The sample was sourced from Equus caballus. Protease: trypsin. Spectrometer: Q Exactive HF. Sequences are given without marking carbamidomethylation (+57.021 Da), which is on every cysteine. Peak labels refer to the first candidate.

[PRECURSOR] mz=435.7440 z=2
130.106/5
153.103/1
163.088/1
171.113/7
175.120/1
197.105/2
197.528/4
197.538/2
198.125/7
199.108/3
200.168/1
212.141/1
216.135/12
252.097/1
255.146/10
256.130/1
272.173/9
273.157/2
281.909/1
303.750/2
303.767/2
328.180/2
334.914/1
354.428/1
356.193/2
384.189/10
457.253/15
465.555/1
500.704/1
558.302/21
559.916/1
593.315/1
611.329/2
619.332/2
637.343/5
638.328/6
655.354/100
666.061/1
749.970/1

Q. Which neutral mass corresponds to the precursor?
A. 869.473 Da, calculated as (m/z − 1.00728) × 2.

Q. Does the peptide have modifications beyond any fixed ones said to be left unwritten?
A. No, none to report.

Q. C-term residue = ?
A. R, arginine.

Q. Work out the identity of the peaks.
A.
175.120,y1
198.125,b2-18
199.108,b2-17
216.135,b2
255.146,y2-17
256.130,internal PTG
272.173,y2
328.180,y6^2
384.189,internal PTGQ
457.253,y4
558.302,y5
637.343,y6-18
638.328,y6-17
655.354,y6

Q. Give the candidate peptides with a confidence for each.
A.
- SKPTGQPR (99%)

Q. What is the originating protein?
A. Ig-like domain-containing protein (H9GZT5), residues 312 to 319; the same sequence is also encoded elsewhere (other genes: 2).

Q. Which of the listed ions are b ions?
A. b2.

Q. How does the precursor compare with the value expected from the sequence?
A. The calculated m/z is 435.7432, so the error is +1.8 ppm.